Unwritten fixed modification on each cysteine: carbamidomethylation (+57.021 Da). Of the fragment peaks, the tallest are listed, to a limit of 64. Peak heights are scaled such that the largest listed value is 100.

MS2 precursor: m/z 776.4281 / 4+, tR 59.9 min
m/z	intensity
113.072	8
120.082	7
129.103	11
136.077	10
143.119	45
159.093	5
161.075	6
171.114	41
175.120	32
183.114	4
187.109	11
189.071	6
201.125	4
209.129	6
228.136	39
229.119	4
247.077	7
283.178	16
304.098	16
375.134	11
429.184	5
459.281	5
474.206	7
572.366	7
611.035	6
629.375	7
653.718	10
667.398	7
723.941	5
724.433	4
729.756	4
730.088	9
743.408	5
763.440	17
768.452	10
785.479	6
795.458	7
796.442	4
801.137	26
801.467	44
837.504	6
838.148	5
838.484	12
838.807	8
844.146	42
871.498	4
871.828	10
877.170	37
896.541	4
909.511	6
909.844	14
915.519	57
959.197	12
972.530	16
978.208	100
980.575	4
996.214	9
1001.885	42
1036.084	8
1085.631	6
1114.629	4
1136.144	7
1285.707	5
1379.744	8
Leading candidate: VAGMDVELTVEERNLLSVAYKNVIGARR
Confidence: 0.99
Modifications: none
Elemental formula: C134H228N40O42S
Calculated monoisotopic mass: 3101.6656 Da
Error: +5.7 ppm
Bonds covered: 17 of 27
Source protein: 14-3-3 protein epsilon (YWHAE, P62258)
Species: Homo sapiens
Measured neutral mass: 3101.683 Da
Fragment ions:
ion	m/z
y(1)	175.12
y(4)	459.28
y(5)	572.37
y(7)	785.48
y(12)++	667.40
y(13)++	723.94
y(15)++	837.50
y(17)+++	653.72
y(19)+++	729.76
y(20)+++	763.44
y(21)+++	801.14
y(22)+++	844.15
y(23)+++	877.17
y(24)+++	915.52
y(25)+++	959.20
y(26)+++	978.21
y(27)+++	1001.89
b(2)	171.11
b(3)	228.14
b(5)	474.21
y(7)-NH3	768.45
y(8)-NH3	896.54
y(18)-NH3++	1036.08
y(19)-NH3++	1085.63
y(20)-NH3++	1136.14
a(2)	143.12
int(GM-CO)	161.08
int(TV-H2O)	183.11
int(SV)	187.11
int(GM)	189.07
int(TV)	201.13
int(VE)	229.12
int(MD)	247.08
int(GMD)	304.10
int(AGMD)	375.13
imm Y	136.08
y(19)+++ 13C	730.09
y(21)+++ 13C	801.47

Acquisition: Derived from Homo sapiens. Digestion protease: trypsin. The technique used to fragment the peptides was HCD.